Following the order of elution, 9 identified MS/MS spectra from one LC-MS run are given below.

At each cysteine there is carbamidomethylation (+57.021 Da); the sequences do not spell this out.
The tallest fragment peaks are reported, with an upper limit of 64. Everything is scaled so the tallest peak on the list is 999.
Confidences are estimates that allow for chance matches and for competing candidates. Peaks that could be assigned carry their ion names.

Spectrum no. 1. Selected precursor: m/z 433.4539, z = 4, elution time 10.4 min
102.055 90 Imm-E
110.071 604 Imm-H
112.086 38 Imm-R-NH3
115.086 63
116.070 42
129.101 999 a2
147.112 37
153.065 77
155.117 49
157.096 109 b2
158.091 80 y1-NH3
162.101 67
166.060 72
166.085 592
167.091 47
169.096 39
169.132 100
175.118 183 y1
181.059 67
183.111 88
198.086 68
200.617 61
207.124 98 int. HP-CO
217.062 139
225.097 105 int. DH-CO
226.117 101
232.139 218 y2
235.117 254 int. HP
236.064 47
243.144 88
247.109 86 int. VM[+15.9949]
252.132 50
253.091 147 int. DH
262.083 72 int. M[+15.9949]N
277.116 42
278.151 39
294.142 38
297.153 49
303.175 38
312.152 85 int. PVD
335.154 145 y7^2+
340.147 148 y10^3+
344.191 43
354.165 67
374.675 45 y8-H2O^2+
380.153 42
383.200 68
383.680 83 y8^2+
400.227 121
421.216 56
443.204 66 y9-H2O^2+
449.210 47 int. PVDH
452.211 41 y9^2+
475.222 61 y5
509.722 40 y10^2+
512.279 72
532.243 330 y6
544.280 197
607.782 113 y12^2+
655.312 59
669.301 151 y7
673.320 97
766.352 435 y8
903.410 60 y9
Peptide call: GVVM[+15.9949]NPVDHPHGGGEGR (prob. 0.99)
Share of listed intensity explained: 63%
Neutral mass: 1729.786 Da
Order taken from the database: G1-V2, V3-N5, P6-V7, G13-E15
Probable co-eluting peptide: NKTPALEGSPQR, 3+, precursor 433.23. Ions: b2 243.144, y2 303.175, b3 344.191, y3 400.227, b5 512.279, y5 544.280, y6 673.320

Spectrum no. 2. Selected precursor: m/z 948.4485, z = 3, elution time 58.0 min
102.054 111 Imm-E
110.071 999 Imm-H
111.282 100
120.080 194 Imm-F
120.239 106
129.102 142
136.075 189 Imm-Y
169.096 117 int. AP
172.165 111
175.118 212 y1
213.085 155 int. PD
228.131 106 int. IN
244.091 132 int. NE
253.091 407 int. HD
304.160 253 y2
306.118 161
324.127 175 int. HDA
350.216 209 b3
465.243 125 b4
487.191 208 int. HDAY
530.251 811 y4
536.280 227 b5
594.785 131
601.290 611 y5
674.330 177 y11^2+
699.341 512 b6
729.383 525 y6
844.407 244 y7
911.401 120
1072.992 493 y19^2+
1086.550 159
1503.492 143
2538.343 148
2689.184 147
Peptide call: VLHDAYPDINEASAFDQIDKAPEER (prob. 0.90)
Share of listed intensity explained: 83%
Neutral mass: 2842.324 Da
Order taken from the database: V1-H3, P7-A14, F15-I18, P22-E23

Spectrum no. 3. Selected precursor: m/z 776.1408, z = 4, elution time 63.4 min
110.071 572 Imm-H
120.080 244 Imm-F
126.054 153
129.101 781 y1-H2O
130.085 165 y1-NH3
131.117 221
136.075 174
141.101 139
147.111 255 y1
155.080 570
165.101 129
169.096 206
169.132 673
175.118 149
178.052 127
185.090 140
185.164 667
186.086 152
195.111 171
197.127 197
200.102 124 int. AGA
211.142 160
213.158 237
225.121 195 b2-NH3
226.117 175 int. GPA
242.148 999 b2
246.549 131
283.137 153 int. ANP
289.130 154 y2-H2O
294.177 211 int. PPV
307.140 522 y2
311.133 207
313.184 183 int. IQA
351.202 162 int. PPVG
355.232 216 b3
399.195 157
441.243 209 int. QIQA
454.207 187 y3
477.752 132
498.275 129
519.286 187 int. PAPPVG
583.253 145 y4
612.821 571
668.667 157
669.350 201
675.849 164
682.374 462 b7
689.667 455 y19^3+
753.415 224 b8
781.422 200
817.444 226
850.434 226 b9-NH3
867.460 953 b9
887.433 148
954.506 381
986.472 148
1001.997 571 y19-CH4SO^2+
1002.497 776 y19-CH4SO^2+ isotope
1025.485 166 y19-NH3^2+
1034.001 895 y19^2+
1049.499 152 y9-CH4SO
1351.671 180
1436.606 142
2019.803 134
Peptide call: LQIQAGAANPAPPVGPALGQHGVNIM[+15.9949]EFCK (prob. 0.90)
Share of listed intensity explained: 58%
Neutral mass: 3100.534 Da
Order taken from the database: L1-Q2, Q4-A7, P10-A11, P12-M26

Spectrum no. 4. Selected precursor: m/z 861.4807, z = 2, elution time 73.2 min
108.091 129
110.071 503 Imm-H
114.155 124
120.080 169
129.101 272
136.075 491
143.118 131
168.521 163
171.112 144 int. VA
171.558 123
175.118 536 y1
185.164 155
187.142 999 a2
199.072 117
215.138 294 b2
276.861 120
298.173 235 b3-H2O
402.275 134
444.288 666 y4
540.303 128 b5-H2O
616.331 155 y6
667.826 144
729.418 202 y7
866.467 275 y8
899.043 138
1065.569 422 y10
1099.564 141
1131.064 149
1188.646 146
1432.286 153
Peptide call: TLTLEVAQHLGDGLVR (prob. 0.90)
Share of listed intensity explained: 60%
Neutral mass: 1720.947 Da
Order taken from the database: T1-L2, T3-V6, A7-Q8, G11-D12, G13-V15

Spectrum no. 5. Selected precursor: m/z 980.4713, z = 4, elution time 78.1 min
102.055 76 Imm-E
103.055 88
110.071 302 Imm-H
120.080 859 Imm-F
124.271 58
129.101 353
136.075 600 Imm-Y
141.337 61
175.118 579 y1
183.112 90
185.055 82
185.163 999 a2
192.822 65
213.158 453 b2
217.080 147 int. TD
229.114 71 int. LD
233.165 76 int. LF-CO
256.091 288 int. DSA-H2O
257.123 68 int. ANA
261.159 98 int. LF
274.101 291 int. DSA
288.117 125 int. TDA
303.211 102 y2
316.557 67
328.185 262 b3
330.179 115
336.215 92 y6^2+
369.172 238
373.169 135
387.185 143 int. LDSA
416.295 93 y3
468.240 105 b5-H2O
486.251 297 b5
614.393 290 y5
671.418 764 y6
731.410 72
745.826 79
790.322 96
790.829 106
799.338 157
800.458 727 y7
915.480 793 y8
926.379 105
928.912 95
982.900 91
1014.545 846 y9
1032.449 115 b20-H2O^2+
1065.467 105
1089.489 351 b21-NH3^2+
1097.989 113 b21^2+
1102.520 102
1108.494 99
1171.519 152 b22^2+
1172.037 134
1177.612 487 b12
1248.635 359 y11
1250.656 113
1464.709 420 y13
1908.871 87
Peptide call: VLDSAIANAAHNYDHTDADSLFISEAYVDEGPTLKR (prob. 0.90)
Share of listed intensity explained: 81%
Neutral mass: 3917.856 Da
Order taken from the database: V1-L2, S4-A5, I6-N12, Y13-L21, S24-E25, A26-Y27, P32-T33

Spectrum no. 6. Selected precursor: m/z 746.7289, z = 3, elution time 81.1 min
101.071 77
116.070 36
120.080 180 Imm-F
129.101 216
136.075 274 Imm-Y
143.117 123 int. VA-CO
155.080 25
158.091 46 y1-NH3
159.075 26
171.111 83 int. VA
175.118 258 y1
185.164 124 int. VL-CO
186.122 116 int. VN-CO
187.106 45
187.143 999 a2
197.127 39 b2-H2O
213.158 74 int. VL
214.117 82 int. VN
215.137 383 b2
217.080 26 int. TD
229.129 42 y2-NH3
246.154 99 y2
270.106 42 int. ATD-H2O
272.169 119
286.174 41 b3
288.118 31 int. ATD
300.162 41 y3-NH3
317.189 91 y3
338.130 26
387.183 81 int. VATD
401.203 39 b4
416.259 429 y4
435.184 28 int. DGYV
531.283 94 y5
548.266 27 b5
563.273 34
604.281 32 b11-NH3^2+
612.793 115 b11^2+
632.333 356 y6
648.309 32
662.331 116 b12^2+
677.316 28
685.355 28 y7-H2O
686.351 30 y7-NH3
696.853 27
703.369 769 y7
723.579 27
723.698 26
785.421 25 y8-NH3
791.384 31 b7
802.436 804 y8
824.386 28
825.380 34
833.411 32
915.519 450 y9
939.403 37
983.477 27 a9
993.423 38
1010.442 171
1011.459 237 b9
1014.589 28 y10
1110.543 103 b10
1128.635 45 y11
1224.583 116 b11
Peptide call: TLADFKDGYVNVLVATDVAAR (prob. 0.99)
Share of listed intensity explained: 87%
Neutral mass: 2237.165 Da
Order taken from the database: T1-L2, K6-D7, G8-Y9

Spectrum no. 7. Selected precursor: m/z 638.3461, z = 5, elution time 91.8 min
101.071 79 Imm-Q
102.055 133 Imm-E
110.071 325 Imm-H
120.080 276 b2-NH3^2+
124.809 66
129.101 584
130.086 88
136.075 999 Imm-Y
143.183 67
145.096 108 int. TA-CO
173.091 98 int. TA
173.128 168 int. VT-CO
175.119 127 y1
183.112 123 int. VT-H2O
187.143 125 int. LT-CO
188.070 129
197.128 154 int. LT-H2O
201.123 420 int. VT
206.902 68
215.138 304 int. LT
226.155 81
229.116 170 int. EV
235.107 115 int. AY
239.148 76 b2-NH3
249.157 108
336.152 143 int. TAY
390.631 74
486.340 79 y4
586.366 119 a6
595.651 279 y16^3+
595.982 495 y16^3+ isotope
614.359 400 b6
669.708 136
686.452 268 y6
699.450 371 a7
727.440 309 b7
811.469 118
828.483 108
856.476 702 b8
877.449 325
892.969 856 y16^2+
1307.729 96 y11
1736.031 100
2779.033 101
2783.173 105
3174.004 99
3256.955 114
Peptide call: VRLTSGIEVTAYIPGEGHNLQEHSIVLVR (prob. 0.90)
Share of listed intensity explained: 76%
Neutral mass: 3186.694 Da
Order taken from the database: V1-G6, V9-I13, P14-H18, N19-H23, S24-I25, V26-V28

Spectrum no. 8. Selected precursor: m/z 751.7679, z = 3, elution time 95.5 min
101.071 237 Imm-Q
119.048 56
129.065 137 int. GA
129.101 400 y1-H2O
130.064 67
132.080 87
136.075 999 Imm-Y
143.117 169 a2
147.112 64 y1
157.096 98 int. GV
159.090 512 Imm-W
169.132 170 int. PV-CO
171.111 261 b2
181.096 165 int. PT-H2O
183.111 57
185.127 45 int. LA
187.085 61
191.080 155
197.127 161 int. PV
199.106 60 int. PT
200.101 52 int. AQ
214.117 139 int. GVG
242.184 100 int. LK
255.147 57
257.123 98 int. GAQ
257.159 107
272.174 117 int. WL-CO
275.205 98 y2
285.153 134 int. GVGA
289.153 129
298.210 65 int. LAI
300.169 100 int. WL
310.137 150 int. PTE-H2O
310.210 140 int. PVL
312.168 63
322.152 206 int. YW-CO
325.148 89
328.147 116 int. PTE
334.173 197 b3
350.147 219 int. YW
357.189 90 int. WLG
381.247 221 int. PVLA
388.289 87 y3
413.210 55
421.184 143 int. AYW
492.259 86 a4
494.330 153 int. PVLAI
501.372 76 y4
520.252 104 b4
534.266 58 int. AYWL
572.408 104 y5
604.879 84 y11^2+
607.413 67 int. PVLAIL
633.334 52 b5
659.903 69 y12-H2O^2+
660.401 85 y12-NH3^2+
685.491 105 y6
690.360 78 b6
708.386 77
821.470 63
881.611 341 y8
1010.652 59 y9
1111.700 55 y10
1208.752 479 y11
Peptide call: VAYWLGVGAQPTEPVLAILKK (prob. 0.99)
Share of listed intensity explained: 88%
Neutral mass: 2252.282 Da
Order taken from the database: V1-A2, V7-Q10, P14-V15

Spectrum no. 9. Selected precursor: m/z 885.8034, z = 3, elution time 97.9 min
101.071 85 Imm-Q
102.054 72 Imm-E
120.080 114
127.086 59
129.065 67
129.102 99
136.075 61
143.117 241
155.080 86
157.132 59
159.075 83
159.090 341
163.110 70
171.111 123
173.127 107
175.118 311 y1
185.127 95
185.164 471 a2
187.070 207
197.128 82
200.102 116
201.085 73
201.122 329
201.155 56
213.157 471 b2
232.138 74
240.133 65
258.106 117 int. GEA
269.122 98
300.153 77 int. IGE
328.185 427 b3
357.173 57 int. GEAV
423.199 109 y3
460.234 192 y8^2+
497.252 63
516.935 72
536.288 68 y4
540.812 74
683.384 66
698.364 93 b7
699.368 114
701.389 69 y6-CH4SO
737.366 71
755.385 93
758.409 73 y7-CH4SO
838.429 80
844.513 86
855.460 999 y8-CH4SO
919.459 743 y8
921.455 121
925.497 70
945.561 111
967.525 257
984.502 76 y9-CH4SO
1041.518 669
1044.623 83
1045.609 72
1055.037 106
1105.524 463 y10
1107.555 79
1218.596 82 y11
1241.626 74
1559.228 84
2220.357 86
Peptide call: LVDIGEAVGIIAAQSIGEPGTQLTM[+15.9949]R (prob. 0.90)
Share of listed intensity explained: 49%
Neutral mass: 2654.388 Da
Order taken from the database: L1-V2, I4-A7, V8-S15, G17-E18, P19-Q22, T24-M25

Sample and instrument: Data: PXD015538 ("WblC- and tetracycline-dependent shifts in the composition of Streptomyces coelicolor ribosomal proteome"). Species sampled: Streptomyces coelicolor A3(2). Conditions of this sample: strain: A3(2); material: 70S ribosome fraction; genotype: wild type; treatment: untreated. The protein sample was treated with trypsin for digestion. MS/MS on Q Exactive, fragmentation by HCD.